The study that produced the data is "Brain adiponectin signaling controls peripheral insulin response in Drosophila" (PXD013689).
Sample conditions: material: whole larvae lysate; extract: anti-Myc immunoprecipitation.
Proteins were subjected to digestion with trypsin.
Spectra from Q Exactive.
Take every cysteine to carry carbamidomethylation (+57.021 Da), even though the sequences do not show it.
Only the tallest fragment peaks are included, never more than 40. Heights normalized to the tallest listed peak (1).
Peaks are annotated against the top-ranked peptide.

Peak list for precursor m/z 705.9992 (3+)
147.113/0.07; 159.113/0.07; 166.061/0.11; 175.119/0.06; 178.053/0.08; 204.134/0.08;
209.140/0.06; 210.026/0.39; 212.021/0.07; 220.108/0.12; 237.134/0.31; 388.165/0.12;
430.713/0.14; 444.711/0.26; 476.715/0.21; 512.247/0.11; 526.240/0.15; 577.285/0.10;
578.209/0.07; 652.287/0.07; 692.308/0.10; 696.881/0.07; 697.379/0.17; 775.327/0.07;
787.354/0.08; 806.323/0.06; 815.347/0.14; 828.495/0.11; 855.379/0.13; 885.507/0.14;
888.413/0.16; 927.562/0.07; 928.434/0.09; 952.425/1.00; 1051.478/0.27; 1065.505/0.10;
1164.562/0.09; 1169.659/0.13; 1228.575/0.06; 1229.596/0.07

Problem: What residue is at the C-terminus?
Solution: Lysine (K).

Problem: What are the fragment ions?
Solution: 147.113 [y1], 209.140 [a2], 237.134 [b2], 388.165 [b7^2], 444.711 [b8^2], 476.715 [y8^2], 526.240 [b9^2], 577.285 [y5], 578.209 [int. PYDSD], 652.287 [int. PSHGCL], 692.308 [y6], 775.327 [b7], 855.379 [y7], 888.413 [b8], 952.425 [y8], 1051.478 [b9], 1065.505 [y9], 1164.562 [b10], 1228.575 [y10]

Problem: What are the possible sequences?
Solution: VHPSHGCLYIPYDSDEVK
Confidence: 0.99

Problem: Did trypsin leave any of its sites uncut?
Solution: None were missed.

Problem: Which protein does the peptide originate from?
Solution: LP03183p (CG32633-RA, D9PTS0), residues 122 to 139.

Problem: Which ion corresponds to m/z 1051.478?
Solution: Identity of m/z 1051.478: b9 - the first 9 residues (VHPSHGCLY), charge 1+.

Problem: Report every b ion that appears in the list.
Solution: b2, b7, b8, b9 and b10.